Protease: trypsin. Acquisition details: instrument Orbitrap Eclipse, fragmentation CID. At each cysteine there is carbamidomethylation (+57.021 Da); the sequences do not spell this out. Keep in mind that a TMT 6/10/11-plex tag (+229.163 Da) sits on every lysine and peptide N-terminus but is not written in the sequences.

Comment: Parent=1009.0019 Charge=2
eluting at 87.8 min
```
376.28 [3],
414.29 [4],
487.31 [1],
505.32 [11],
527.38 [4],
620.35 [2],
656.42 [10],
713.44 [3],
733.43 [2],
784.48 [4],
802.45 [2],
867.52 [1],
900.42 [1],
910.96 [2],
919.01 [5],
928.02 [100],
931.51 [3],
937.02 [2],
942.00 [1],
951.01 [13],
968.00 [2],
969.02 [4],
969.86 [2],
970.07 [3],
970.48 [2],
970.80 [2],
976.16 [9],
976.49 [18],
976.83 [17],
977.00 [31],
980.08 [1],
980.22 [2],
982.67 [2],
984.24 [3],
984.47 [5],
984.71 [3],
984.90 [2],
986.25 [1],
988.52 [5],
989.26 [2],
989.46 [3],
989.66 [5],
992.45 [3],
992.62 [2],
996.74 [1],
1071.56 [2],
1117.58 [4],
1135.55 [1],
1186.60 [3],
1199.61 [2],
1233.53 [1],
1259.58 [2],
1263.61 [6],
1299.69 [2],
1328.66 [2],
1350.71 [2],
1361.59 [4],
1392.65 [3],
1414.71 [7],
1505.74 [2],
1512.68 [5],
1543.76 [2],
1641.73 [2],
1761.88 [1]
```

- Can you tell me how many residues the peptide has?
  14 amino acid residues.

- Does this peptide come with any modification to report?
  Yes, the following: oxidation on M7 and phosphorylation on S10.

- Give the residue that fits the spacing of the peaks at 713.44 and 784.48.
  The gap amounts to 71.04; the matching residue is alanine (A) at residue mass 71.04.

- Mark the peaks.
  376.28 y(1) +K | 505.32 y(2) +E | 620.35 y(3) +D | 733.43 y(4) +I | 900.42 y(5) +S(ph) | 1233.53 y(8) +M(ox)GE | 1361.59 y(10) +GA | 414.29 b(2) +AL | 527.38 b(3) +I | 656.42 b(4) +E | 713.44 b(5) +G | 784.48 b(6) +A | 931.51 b(7) +M(ox) | 1117.58 b(9) +GE | 1512.68 b(12) +S(ph)ID | 1641.73 b(13) +E | 487.31 y(2)-H2O | 802.45 y(5)-H3PO4 | 1135.55 y(8)-H3PO4 | 1263.61 y(10)-H3PO4 | 1392.65 y(11)-H3PO4 | 1505.74 y(12)-H3PO4 | 867.52 b(7)-CH4SO | 1186.60 b(10)-H3PO4 | 1299.69 b(11)-H3PO4 | 1414.71 b(12)-H3PO4 | 1543.76 b(13)-H3PO4 | 977.00 precursor-CH4SO^2+

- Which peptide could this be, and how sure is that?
  ALIEGAM(ox)GES(ph)IDEK - 99%